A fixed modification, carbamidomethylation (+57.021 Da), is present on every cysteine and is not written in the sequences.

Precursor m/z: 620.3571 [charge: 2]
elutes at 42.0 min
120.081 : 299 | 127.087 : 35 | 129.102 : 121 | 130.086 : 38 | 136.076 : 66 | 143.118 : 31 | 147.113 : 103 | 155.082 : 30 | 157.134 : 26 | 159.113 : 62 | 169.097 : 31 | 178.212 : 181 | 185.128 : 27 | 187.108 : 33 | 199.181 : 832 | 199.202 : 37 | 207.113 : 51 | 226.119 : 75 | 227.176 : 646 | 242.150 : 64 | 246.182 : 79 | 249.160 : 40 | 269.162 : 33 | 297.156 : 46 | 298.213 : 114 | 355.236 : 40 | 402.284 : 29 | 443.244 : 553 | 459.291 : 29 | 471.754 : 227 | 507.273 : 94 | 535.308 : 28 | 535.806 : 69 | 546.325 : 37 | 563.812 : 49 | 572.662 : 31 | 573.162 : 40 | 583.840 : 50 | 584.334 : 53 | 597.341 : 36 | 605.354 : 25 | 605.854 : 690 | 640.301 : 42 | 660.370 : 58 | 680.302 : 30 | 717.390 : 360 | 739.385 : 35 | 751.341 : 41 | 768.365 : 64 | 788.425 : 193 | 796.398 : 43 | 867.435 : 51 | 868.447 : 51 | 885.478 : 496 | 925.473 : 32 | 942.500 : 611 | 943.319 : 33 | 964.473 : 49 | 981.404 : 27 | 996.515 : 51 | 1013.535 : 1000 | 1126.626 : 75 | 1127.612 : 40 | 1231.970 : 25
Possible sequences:
* ILAGPAGNSNVVK: very high, 99%
Precursor mass error: +1.1 ppm | Intensity explained: 72% | Cleavages seen: 11 of 12 | From protein: von Willebrand factor (VWF, A0A1D5R0L5) | Protein positions: 1964-1976 | Neutral mass: 1238.700 Da | Stretches of unproven order: N10-V11
Assignments: {"y11": 1013.54, "a2": 199.18, "b2": 227.18, "y10": 942.50, "y9++": 443.24, "y9": 885.48, "y7": 717.39, "y10++": 471.75, "y8": 788.43, "y1-H2O": 129.10, "b3": 298.21, "y1": 147.11, "y11++": 507.27, "y2": 246.18, "y12": 1126.63, "int. AGP": 226.12, "int. LAG": 242.15, "y6": 660.37, "y9-NH3": 868.45, "y11-NH3": 996.52, "y12++": 563.81, "int. AGPA": 297.16, "b4": 355.24, "y1-NH3": 130.09, "y5": 546.33, "int. GP-CO": 127.09, "y10-NH3": 925.47, "int. PA": 169.10, "int. GP": 155.08, "y4": 459.29, "int. LA": 185.13, "int. LA-CO": 157.13}

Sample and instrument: Species sampled: Macaca mulatta. The digest was prepared with trypsin. MS2 spectra: HCD, acquired on Orbitrap Fusion Lumos.